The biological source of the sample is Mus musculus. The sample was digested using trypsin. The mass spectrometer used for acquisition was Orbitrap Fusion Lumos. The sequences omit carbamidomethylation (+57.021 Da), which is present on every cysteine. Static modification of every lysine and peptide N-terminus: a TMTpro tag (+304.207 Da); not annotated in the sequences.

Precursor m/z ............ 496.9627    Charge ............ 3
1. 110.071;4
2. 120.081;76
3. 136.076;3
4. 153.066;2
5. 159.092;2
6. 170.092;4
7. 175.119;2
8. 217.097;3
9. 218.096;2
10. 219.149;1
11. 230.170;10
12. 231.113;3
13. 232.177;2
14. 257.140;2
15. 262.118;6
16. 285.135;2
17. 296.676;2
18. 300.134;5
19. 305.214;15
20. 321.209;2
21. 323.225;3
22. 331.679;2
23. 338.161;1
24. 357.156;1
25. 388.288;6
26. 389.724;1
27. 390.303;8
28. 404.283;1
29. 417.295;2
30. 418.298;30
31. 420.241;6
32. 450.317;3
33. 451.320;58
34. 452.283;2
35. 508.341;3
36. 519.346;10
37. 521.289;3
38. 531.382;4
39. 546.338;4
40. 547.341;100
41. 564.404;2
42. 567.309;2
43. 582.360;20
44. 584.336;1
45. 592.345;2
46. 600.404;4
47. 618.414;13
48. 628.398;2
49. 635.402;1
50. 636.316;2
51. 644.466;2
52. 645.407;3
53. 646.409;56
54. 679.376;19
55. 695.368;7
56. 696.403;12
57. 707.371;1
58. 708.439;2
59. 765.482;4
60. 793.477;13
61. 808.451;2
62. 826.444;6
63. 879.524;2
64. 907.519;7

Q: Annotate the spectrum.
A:
120.081 imm. F
262.118 internal-FN
305.214 tag ion
390.303 a1+
418.298 b1+
451.320 y1+
519.346 a2+
547.341 b2+
582.360 y2+
618.414 a3+
628.398 b3-H2O+
646.409 b3+
679.376 y3-NH3+
696.403 y3+
765.482 a4+
793.477 b4+
826.444 y4-NH3+
879.524 a5+
907.519 b5+

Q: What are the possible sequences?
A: LEVFNMK (prob. 99%)

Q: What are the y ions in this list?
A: y1, y2 and y3.

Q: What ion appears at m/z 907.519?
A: m/z 907.519 is labelled b5+, which refers to the first 5 residues (LEVFN), charge 1+.

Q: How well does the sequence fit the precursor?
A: Theoretical m/z 496.9628; mass error -0.3 ppm.